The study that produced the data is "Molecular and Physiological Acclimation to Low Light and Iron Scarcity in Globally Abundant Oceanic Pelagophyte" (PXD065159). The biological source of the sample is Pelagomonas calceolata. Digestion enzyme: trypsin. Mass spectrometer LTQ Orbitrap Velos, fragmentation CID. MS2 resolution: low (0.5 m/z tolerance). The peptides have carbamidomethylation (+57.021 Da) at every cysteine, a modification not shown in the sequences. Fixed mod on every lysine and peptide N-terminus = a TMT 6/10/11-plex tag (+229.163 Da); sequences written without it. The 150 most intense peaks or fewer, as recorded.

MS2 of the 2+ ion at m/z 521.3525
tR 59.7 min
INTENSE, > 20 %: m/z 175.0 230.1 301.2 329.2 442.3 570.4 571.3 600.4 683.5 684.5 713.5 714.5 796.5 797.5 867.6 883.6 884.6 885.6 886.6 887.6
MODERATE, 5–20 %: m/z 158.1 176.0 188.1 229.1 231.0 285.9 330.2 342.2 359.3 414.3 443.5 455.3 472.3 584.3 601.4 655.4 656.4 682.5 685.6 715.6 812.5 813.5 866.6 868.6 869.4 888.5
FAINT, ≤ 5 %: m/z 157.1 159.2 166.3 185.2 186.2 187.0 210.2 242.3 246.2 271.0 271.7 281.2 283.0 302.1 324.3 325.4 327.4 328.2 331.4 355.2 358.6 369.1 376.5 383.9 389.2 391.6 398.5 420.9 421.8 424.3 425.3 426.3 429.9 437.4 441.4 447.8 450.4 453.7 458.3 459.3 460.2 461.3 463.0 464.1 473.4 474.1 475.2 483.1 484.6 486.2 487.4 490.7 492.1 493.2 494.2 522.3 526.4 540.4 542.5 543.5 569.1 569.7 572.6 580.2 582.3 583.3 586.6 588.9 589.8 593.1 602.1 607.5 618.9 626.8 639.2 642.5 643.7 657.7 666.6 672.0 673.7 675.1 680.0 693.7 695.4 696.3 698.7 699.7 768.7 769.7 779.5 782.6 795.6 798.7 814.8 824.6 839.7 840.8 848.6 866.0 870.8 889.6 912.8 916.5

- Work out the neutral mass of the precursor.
  From (m/z − 1.00728) × 2 we get 1040.690 Da.

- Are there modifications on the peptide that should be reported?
  The answer is no.

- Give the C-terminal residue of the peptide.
  Residue: arginine (R).

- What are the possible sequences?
  VIQILAR
Confidence: 0.99
Other candidates: n/a

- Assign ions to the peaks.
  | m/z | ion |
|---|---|
| 157.1 | y1-H2O |
| 158.1 | y1-NH3 |
| 175.0 | y1 |
| 229.1 | y2-NH3 |
| 246.2 | y2 |
| 301.2 | a1 |
| 329.2 | b1 |
| 342.2 | y3-NH3 |
| 359.3 | y3 |
| 414.3 | a2 |
| 442.3 | b2 |
| 455.3 | y4-NH3 |
| 472.3 | y4 |
| 570.4 | b3 |
| 571.3 | b3 M+1 |
| 600.4 | y5 |
| 601.4 | y5 M+1 |
| 683.5 | b4 |
| 684.5 | b4 M+1 |
| 713.5 | y6 |
| 714.5 | y6 M+1 |
| 796.5 | b5 |
| 797.5 | b5 M+1 |
| 867.6 | b6 |
| 868.6 | b6 M+1 |

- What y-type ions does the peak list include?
  y1, y2, y3, y4, y5 and y6.

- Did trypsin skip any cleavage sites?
  None.

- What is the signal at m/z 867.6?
  m/z 867.6 represents b6, namely the first 6 residues (VIQILA), charge 1+.